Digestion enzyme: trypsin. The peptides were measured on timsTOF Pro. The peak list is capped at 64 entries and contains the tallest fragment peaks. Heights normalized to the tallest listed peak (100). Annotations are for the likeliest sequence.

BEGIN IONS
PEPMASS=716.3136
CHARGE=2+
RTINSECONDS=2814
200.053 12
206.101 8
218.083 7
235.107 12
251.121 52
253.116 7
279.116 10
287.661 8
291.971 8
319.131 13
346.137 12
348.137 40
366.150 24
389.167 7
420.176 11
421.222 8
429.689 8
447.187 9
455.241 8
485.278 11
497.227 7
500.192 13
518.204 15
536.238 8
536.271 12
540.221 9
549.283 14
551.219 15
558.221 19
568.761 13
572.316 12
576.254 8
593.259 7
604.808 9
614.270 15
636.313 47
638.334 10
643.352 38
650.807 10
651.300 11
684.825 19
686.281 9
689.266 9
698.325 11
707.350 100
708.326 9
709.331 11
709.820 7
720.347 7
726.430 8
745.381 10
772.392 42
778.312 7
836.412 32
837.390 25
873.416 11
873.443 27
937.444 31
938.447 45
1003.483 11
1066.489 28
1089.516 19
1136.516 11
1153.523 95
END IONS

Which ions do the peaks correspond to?
421.222 y3+ +VM[Oxidation]R
549.283 y4+ +Q
636.313 y5+ +S
707.350 y6+ +A
937.444 y8+ +TE
1066.489 y9+ +E
1153.523 y10+ +S
650.807 y11++ +F
279.116 b2+ +MF
366.150 b3+ +S
572.316 y5-CH4SO+
643.352 y6-CH4SO+
772.392 y7-CH4SO+
873.443 y8-CH4SO+
1089.516 y10-CH4SO+
348.137 b3-H2O+
778.312 b7-H2O+
251.121 a2+
235.107 internal FS
389.167 internal TEAS

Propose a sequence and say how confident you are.
MFSETEASQVM[Oxidation]R - almost certain

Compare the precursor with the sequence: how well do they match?
We calculate m/z 716.3158, so the error is -3.0 ppm.

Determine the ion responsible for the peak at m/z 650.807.
m/z 650.807 is identified as y11++, representing the last 11 residues (FSETEASQVMR), charge 2+.